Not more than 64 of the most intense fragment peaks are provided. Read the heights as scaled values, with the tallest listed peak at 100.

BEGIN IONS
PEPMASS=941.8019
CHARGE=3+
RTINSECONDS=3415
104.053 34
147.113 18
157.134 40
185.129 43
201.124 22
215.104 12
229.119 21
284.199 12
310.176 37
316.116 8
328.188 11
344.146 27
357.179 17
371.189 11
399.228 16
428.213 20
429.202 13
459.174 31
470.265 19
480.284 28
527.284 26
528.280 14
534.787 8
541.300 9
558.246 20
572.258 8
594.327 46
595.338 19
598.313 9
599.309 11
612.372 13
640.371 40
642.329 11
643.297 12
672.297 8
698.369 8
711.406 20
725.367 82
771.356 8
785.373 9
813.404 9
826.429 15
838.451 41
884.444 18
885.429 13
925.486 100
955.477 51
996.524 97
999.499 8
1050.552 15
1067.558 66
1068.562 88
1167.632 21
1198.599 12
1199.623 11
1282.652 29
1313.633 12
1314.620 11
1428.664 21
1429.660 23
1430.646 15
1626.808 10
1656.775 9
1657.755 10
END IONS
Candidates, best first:
* AIVDAGLADEIVDIDDMAAAIM(ox)NGLYK	near certain
Modifications: oxidation on M22
Chemical formula: C122H199N29O43S2
Calculated monoisotopic mass: 2822.3718 Da
Bonds covered: 23 of 26
Protein's organism: Nitratidesulfovibrio vulgaris
Neutral mass: 2822.384 Da
Order not fixed by the main ion series: A1-I2, A20-I21, G24-L25
Fragment matches:
ion	m/z
y8	925.486
y9	996.524
b11	1068.562
y10	1067.558
b10	955.477
y5	594.327
b2	185.129
b7	640.371
a2	157.134
y2	310.176
imm(M)	104.053
int DIDD	459.174
b13	1282.652
y4	480.284
int DID	344.146
b6	527.284
y13 M+1	1429.660
int DI-CO	201.124
int DI	229.119
b12	1167.632
y13	1428.664
b8	711.406
b5	470.265
y1	147.113
int DAGL	357.179
b4	399.228
b9	826.429
b11-H2O	1050.552
int LADE	429.202
a7	612.372
y11	1198.599
y12	1313.633
int VD	215.104
b3	284.199
int IVD	328.188
y6++	371.189
y15	1656.775
y18++	999.499
int ADE	316.116

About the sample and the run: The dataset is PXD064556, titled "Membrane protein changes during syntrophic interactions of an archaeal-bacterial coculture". The study covers Nitratidesulfovibrio vulgaris str. Hildenborough and Methanococcus maripaludis S2. Conditions of this sample: material: whole cells; medium: CCMA medium, anaerobic, 37 °C; time: stationary phase. Digestion enzyme: trypsin. Instrument: Orbitrap Exploris 480; fragmentation: HCD.